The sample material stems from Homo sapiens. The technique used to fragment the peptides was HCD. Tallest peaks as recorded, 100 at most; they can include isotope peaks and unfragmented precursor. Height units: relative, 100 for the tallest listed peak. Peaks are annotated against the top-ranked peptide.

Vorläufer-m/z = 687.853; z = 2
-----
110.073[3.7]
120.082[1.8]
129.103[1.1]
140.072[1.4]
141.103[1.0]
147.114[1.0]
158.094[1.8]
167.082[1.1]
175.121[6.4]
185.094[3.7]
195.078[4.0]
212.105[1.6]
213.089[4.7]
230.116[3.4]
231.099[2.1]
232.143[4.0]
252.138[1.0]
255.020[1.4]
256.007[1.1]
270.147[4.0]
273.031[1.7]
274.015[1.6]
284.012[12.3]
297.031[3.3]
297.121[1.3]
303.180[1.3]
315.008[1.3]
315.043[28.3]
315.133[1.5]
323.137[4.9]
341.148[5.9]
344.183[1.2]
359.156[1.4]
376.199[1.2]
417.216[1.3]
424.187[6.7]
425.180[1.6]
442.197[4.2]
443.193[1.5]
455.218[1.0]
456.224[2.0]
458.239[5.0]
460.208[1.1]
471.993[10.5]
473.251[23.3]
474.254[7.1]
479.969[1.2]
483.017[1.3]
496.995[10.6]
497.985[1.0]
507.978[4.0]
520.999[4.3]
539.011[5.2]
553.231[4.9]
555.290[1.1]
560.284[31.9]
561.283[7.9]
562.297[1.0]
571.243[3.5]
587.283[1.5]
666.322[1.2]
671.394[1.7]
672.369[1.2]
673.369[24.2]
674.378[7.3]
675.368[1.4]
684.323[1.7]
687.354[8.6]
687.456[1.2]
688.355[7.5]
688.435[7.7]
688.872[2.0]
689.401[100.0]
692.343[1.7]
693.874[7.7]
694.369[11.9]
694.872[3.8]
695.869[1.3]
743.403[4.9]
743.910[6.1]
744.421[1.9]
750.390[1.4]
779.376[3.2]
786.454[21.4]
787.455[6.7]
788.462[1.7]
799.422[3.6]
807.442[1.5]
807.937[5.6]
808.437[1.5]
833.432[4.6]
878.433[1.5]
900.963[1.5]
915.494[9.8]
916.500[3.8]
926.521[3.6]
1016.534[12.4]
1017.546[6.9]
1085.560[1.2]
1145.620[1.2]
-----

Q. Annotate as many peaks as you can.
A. y1 +R = 175.121; y2 +G = 232.143; y4 +GS = 376.199; y5 +P = 473.251; y6 +S = 560.284; y7 +L = 673.369; y8 +L = 786.454; y9 +E = 915.494; b2 +ET = 231.099; b3 +Q = 359.156; b4 +T = 460.208; y1-NH3 = 158.094; y5-NH3 = 456.224; b2-H2O = 213.089; b3-H2O = 341.148; b4-H2O = 442.197; b5-H2O = 571.243; b6-H2O = 684.323; internal SP-H2O = 167.082; internal SP = 185.094; internal TQ-H2O = 212.105; internal TQ = 230.116; internal TEL = 344.183; y5 M+1 = 474.254; y6 M+1 = 561.283; y7 M+1 = 674.378; y8 M+1 = 787.455; y8 M+2 = 788.462; y9 M+1 = 916.500

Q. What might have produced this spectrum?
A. ETQTELLSPGSGR
Conf.: secure

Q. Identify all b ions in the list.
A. b2, b3 and b4.

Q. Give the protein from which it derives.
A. Nectin-4 (NECTIN4, Q96NY8), residues 455 to 467.

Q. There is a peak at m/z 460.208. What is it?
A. The peak at m/z 460.208 comes from b4, that is, the first 4 residues (ETQT), charge 1+.